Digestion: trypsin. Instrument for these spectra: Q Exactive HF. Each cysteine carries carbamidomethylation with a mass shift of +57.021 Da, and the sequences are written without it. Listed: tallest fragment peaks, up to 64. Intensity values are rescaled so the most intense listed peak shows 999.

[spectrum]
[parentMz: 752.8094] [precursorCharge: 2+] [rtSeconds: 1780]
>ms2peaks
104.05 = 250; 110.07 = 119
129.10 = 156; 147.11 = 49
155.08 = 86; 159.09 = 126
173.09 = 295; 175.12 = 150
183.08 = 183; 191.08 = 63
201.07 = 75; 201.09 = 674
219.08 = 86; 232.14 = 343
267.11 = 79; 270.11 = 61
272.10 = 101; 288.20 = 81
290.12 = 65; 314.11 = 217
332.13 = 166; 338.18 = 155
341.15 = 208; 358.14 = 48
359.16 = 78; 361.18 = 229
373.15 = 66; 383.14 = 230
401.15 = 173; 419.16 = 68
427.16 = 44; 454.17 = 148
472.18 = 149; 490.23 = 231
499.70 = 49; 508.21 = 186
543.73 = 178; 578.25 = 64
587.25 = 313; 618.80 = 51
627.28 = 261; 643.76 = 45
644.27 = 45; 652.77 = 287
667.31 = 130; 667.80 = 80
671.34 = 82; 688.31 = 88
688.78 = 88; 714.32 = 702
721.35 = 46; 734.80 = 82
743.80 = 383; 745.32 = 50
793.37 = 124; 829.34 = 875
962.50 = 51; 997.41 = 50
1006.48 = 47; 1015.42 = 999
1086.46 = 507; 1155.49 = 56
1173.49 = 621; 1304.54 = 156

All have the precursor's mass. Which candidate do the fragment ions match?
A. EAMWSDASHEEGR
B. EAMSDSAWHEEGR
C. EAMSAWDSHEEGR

C, i.e. EAMSAWDSHEEGR.

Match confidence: confident, 99%
Fragment ions:
mz,ion
175.12,y1 +R
232.14,y2 +G
361.18,y3 +E
490.23,y4 +E
627.28,y5 +H
714.32,y6 +S
829.34,y7 +D
1015.42,y8 +W
1086.46,y9 +A
543.73,y9++
1173.49,y10 +S
587.25,y10++
1304.54,y11 +M
652.77,y11++
201.09,b2 +EA
332.13,b3 +M
419.16,b4 +S
997.41,y8-H2O
499.70,y8-NH3++
578.25,y10-H2O++
643.76,y11-H2O++
183.08,b2-H2O
314.11,b3-H2O
401.15,b4-H2O
472.18,b5-H2O
173.09,a2
743.80,p-H2O++
191.08,internal MS-CO
201.07,internal MS-H2O
219.08,internal MS
267.11,internal HE
290.12,internal AMS
104.05,imm. M
110.07,imm. H
159.09,imm. W
644.27,y11-H2O++ isotope